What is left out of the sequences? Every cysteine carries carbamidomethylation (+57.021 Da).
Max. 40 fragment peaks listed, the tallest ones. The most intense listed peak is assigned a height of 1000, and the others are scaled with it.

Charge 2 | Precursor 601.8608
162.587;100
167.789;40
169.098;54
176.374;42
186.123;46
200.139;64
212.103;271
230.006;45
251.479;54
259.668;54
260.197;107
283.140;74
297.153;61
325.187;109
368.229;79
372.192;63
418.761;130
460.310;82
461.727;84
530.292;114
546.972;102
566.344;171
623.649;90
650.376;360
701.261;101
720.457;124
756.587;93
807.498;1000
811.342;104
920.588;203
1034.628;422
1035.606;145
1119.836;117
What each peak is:
m/z 260.20: y2
m/z 460.31: y4
m/z 720.46: y6
m/z 807.50: y7
m/z 920.59: y8
m/z 1034.63: y9
m/z 566.34: y10²⁺
m/z 169.10: b2
m/z 283.14: b3
m/z 212.10: int. PN
m/z 325.19: int. PNI
Best hit: APNISFLTVLK - 99%
Calculated monoisotopic mass: 1201.7071 Da | Mass error: -0.0 ppm | Matched intensity: 56% | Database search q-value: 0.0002 | Neutral mass: 1201.707 Da | Residues the ladder does not order: F6-L7, T8-V9, L10-K11

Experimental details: This one is from Carassius carassius. Recorded for this sample: material: brain; extract: phosphopeptides (TiO2 enrichment). Digest: trypsin. Acquisition was done on Q Exactive.